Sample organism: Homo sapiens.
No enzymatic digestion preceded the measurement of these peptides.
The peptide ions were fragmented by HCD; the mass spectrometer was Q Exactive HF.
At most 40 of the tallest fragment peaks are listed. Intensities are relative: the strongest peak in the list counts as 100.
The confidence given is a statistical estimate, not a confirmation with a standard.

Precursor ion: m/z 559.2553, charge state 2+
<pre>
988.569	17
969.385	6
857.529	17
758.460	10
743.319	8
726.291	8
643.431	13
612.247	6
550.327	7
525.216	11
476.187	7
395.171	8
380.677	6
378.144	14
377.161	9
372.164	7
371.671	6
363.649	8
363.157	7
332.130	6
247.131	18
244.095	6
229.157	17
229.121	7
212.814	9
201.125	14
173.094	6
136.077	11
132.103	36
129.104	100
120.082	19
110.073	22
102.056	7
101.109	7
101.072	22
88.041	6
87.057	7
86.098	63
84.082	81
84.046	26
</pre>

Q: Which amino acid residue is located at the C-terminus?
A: L/I, that is, leucine or isoleucine.

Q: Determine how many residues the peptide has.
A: 9 amino acid residues.

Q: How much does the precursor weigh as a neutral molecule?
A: The calculation (m/z − 1.00728) × 2 returns 1116.496 Da.

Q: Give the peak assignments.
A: 132.10 [y1 +L], 247.13 [y2 +D], 395.17 [b3 +QEH], 743.32 [b6 +FSN], 372.16 [b6²⁺], 229.12 [y2-H2O], 377.16 [b3-H2O], 378.14 [b3-NH3], 525.22 [b4-NH3], 612.25 [b5-NH3], 726.29 [b6-NH3], 363.16 [b6-H2O²⁺], 363.65 [b6-NH3²⁺], 969.39 [b8-NH3], 101.07 [a1], 244.10 [internal QD], 84.05 [Imm-E-H2O], 86.10 [Imm-L/I], 87.06 [Imm-N], 88.04 [Imm-D], 102.06 [Imm-E], 110.07 [Imm-H], 120.08 [Imm-F]

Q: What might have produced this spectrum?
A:
  QEHFSNQDL, probability 99%